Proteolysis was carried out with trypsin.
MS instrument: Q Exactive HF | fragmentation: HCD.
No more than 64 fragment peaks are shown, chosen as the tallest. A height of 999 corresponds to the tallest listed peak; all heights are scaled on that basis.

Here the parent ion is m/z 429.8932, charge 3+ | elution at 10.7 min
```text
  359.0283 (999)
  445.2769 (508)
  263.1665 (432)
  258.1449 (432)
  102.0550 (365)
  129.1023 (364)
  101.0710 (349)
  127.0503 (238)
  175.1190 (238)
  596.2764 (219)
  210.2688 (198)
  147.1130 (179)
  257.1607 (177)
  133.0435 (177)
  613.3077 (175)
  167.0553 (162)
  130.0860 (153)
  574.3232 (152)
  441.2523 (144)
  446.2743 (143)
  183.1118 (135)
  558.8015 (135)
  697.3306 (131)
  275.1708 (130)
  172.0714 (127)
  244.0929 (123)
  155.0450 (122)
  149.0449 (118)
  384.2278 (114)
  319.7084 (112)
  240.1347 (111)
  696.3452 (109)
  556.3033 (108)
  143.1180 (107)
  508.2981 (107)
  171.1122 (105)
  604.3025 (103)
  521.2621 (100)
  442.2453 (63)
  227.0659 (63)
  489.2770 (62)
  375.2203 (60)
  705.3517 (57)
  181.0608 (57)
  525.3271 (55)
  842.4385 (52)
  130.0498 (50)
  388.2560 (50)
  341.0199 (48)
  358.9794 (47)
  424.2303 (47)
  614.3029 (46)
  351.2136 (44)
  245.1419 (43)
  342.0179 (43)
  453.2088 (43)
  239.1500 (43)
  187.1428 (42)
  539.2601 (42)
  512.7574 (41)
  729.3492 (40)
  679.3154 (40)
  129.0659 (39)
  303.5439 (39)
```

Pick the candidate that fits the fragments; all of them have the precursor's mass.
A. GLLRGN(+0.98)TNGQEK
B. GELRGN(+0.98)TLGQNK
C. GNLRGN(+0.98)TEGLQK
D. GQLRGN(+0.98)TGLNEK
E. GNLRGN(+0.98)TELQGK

Answer: C, GNLRGN(+0.98)TEGLQK.

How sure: 90%
Ions assigned: 147.1130: y1, 275.1708: y2, 388.2560: y3, 445.2769: y4, 574.3232: y5, 558.8015: y10^2, 172.0714: b2, 441.2523: b4, 613.3077: b6, 129.1023: y1-H2O, 130.0860: y1-NH3, 258.1449: y2-NH3, 556.3033: y5-H2O, 155.0450: b2-NH3, 424.2303: b4-NH3, 596.2764: b6-NH3, 696.3452: b7-H2O, 697.3306: b7-NH3, 257.1607: a3, 101.0710: imm. Q, 102.0550: imm. E